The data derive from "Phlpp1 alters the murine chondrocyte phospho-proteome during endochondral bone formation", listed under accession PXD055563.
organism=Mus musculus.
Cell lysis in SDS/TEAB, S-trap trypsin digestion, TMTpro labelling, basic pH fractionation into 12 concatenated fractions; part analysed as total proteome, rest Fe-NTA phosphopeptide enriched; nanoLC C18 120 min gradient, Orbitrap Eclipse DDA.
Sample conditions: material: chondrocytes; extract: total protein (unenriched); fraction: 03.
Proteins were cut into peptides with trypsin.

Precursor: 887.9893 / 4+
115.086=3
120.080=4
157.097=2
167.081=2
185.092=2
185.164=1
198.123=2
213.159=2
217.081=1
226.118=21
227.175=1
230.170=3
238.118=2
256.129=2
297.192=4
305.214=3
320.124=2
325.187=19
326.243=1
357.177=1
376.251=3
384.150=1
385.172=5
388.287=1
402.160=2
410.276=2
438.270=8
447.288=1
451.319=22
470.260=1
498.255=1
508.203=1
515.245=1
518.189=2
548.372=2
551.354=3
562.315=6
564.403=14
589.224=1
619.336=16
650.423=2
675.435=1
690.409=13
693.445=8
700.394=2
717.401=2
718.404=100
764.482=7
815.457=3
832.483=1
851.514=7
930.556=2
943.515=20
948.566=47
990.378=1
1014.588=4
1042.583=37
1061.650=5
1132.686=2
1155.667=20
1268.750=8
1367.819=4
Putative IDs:
* [TMTpro]-AADGVPQVIIVLTDGQSEDGFALPSAELK[TMTpro]: 0.99
Modifications: a TMTpro tag on the N-terminus and a TMTpro tag on K29 | Calculated monoisotopic mass: 3547.9271 Da | Share of listed intensity explained: 95% | Backbone bonds with an ion: 19 of 28 | Source protein: Collagen alpha-3(VI) chain (Col6a3, E9PWQ3) | Position in protein: 137-165 | Species: Mus musculus | Precursor neutral mass: 3547.928 Da | Residues the ladder does not order: L12-F21
Assigned peaks: 120.080 is immonium F, 157.097 is int. GV, 167.081 is int. PS-18, 185.092 is int. PS, 185.164 is int. VI-28, 198.123 is int. PQ-28, 213.159 is int. VI, 217.081 is int. TD, 226.118 is int. PQ, 227.175 is int. II, 238.118 is int. PSA-18, 256.129 is int. PSA, 305.214 is intact tag, 320.124 is int. DGF, 325.187 is int. VPQ, 326.243 is int. VII, 376.251 is b1, 385.172 is int. PSAE, 402.160 is int. TDGQ, 438.270 is int. PQVI, 447.288 is b2, 451.319 is y1, 498.255 is int. PSAEL, 551.354 is int. PQVII, 562.315 is b3, 564.403 is y2, 619.336 is b4, 650.423 is int. PQVIIV, 675.435 is y3-18, 690.409 is a5, 693.445 is y3, 700.394 is b5-18, 717.401 is y11-18^2, 718.404 is b5, 764.482 is y4, 815.457 is b6, 851.514 is y5, 930.556 is y6-18, 943.515 is b7, 948.566 is y6, 1014.588 is a8, 1042.583 is b8, 1061.650 is y7, 1132.686 is y8, 1155.667 is b9, 1268.750 is b10, 1367.819 is b11